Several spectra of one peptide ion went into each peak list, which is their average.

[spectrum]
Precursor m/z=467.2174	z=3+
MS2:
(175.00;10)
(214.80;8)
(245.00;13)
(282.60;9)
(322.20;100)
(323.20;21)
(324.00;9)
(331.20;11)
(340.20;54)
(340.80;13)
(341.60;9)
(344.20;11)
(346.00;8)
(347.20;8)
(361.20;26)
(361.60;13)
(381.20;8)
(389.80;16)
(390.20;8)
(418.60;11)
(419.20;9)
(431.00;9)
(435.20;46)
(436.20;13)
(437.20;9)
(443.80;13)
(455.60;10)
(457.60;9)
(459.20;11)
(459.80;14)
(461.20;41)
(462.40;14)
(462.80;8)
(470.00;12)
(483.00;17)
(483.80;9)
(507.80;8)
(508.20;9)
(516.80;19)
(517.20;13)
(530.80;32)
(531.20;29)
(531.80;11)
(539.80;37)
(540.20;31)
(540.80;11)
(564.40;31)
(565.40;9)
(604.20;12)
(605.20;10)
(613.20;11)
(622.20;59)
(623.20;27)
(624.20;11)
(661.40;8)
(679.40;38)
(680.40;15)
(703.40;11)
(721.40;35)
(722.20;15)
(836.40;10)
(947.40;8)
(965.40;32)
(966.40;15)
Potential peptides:
1) FTDEEVDELFR [0.99]
Modified residues: none
Theoretical neutral mass: 1398.6303 Da
Backbone bonds with an ion: 6 of 10
Stretches of unproven order: F1-E5
Labelled peaks: 175.00: y1, 322.20: y2, 435.20: y3, 564.40: y4, 679.40: y5, 340.20: y5^2+, 389.80: y6^2+, 622.20: b5, 721.40: b6, 361.20: b6^2+, 836.40: b7, 418.60: b7^2+, 965.40: b8, 539.80: b9^2+, 613.20: b10^2+, 661.40: y5-18, 346.00: b3-18, 947.40: b8-18, 530.80: b9-18^2+, 604.20: b5-18 or b10-18^2+, 461.20: prec-18^3+, 436.20: y3 M+1, 565.40: y4 M+1, 623.20: b5 M+1, 680.40: y5 M+1, 966.40: b8 M+1

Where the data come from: Sample species: Danio rerio. MS2 fragmentation method: CID. Fragment m/z values are accurate only to about 0.5.